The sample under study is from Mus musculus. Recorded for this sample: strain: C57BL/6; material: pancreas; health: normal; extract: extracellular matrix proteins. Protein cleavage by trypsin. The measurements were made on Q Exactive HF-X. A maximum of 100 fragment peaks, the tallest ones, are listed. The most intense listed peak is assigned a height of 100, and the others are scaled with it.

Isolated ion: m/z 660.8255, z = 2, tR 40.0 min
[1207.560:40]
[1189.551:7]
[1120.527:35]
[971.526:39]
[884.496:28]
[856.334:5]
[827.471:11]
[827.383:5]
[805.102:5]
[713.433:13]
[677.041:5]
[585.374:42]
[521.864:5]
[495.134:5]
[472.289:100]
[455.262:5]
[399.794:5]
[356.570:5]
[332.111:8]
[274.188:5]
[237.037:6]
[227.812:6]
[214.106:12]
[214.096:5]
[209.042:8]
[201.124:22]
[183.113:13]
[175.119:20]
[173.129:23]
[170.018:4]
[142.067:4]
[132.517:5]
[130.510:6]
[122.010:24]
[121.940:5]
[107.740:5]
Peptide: ISC[+45.9877]SGNQLPTVR
Conf.: very high, 99%
Mods: methylthio (MMTS) blocking on C3 | Formula: C53H93N17O18S2 | Calculated mass: 1319.6326 Da | Error: +2.9 ppm | Backbone bonds with an ion: 10 of 11 | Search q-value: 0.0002 | Protein's organism: Mus musculus
Peak labels: 173.129 (a2+); 175.119 (y1+); 183.113 (b2-H2O+); 201.124 (b2+); 209.042 (SC[+45.9877]-CO internal); 237.037 (SC[+45.9877] internal); 274.188 (y2+); 332.111 (b3-H2O+); 455.262 (y4-NH3+); 472.289 (y4+); 585.374 (y5+); 713.433 (y6+); 827.471 (y7+); 884.496 (y8+); 971.526 (y9+); 1120.527 (y10+); 1189.551 (y11-H2O+); 1207.560 (y11+)